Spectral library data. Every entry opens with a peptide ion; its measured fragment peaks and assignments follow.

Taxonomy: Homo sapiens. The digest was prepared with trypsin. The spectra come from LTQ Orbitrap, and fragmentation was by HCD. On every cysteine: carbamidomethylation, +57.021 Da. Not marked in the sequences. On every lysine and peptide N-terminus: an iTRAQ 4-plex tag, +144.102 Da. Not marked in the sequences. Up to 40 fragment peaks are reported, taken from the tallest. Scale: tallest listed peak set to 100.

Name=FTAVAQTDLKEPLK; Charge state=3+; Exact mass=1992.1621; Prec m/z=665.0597
m/e          RA           annotation
508.341      100          y6++
291.214      92           y1
501.352      74           y3
628.341      72
145.109      55           tag ion
136.076      38
615.356      32
120.081      31           imm. F
175.119      26
464.262      25           b3
791.404      25
778.421      24
301.199      24
402.247      24           KE internal
371.739      23
502.273      23
531.287      23
276.174      22
612.383      21           y4-H2O
715.925      21           y10++
404.298      20           y2
695.852      19
659.393      19
101.088      19
280.177      19
110.071      18
420.233      18
341.695      18
348.236      16
639.308      16
563.329      16           b4
682.390      15           b10++
849.457      15
212.642      14
451.799      14           y5++
167.093      13
576.292      13
226.641      13
477.275      12
515.329      12           LKE internal
How sure: 0.99

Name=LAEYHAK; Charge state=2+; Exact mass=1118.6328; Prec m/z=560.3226
m/e          RA           annotation
291.214      100          y1
362.251      80           y2
458.273      55           b3
499.310      50           y3
145.109      42           tag ion
662.373      33           y4
101.087      21
110.071      21           imm. H
621.335      19           b4
348.235      16
445.287      16
862.452      16           y6
175.119      15
167.092      14
556.282      13
447.304      13
258.193      12           b1
430.280      12           a3
402.248      11
388.269      11
143.081      10
246.193      10
975.533      10
593.339      9            a4
791.416      8            y5
758.394      8            b5
171.076      8
730.400      8            a5
141.102      8
441.582      7
390.282      7
158.092      6
463.289      6
408.727      6
574.293      6
469.215      6
120.080      6
274.187      6            y1-NH3
228.183      6
393.240      5
How sure: 0.99